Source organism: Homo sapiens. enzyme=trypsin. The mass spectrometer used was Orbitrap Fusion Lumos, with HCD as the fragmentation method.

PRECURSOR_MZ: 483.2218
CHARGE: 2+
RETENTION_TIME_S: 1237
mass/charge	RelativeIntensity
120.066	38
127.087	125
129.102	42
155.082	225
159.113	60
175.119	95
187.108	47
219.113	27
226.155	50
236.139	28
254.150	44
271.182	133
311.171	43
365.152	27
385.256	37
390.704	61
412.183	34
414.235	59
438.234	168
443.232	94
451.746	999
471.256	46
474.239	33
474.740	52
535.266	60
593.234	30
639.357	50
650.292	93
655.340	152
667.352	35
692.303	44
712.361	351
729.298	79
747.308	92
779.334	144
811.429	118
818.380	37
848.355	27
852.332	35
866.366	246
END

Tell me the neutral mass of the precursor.
964.429 Da, where the mass equals 2 times (m/z − 1.00728).

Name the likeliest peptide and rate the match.
VSEDC[+57.0215]SIR (0.95)

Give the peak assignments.
175.119 is y1; 535.266 is y4; 650.292 is y5; 779.334 is y6; 866.366 is y7; 187.108 is b2; 848.355 is y7-18; 159.113 is a2

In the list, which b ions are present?
b2.

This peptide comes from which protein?
Tenascin-X (TNXB, P22105), residues 612 to 619.

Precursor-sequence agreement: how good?
With a calculated m/z of 483.2215, the error comes to +0.7 ppm.

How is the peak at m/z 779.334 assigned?
The peak at m/z 779.334 is assigned to y6, which represents the last 6 residues (EDCSIR), charge 1+.